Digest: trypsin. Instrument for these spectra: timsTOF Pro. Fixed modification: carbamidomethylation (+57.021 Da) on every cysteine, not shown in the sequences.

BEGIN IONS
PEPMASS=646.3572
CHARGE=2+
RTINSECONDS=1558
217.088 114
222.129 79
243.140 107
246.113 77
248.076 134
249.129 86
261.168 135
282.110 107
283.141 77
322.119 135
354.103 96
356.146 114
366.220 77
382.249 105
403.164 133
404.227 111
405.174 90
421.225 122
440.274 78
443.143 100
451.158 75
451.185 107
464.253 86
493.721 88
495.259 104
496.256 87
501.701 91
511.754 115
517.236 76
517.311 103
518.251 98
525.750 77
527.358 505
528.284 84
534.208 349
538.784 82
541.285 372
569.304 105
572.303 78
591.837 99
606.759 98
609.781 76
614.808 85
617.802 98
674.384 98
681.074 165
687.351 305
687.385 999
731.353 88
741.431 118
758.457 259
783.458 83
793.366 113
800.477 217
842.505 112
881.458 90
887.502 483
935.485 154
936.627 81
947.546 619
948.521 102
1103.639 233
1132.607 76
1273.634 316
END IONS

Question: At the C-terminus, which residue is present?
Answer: Lysine, i.e. K.

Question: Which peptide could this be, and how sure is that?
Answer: TSGVFICPGLLK - 99%

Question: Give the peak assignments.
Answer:
- y6, 687.385
- y8, 947.546
- y5, 527.358
- y10, 1103.639
- y7, 800.477
- internal FICP, 518.251
- y7-NH3, 783.458
- b3, 246.113

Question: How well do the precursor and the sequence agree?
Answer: The m/z calculates to 646.3576, so the error is -0.6 ppm.

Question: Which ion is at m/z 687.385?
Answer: Assignment for m/z 687.385: y6, i.e. the last 6 residues (CPGLLK), charge 1+.

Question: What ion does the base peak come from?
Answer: At m/z 687.385: y6, corresponding to the last 6 residues (CPGLLK), charge 1+.